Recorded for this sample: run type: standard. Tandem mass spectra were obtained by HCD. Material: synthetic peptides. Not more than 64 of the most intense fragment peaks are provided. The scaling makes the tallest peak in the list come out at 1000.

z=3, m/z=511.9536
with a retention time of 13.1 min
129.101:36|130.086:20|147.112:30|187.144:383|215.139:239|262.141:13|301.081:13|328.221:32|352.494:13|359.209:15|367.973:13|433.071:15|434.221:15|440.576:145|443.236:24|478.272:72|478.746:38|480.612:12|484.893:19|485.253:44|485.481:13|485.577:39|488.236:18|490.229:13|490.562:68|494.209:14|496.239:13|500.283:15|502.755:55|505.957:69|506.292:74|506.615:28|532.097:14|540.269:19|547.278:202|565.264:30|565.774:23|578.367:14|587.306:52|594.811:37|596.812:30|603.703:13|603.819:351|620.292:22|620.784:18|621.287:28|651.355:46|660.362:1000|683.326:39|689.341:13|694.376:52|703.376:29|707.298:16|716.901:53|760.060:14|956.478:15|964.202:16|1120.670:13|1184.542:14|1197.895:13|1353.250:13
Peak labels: 147.112: y1, 434.221: y4, 956.478: y8, 478.746: y8^2+, 547.278: y9^2+, 603.819: y10^2+, 660.362: y11^2+, 440.576: y11^3+, 716.901: y12^2+, 478.272: y12^3+, 215.139: b2, 328.221: b3, 578.367: b5, 694.376: b12^2+, 129.101: y1-H2O, 130.086: y1-NH3, 594.811: y10-H2O^2+, 651.355: y11-H2O^2+, 187.144: a2, 505.957: prec-H2O^3+, 506.292: prec-H2O^3+ 13C
Candidate sequences: {"TLIIHQRTHTGEK": "firm"}
Calculated monoisotopic mass: 1532.8423 Da
Precursor error: -2.2 ppm
Matched intensity: 77%
Measured neutral mass: 1532.839 Da
Residues whose order the peaks leave open: Q6-H9, T10-E12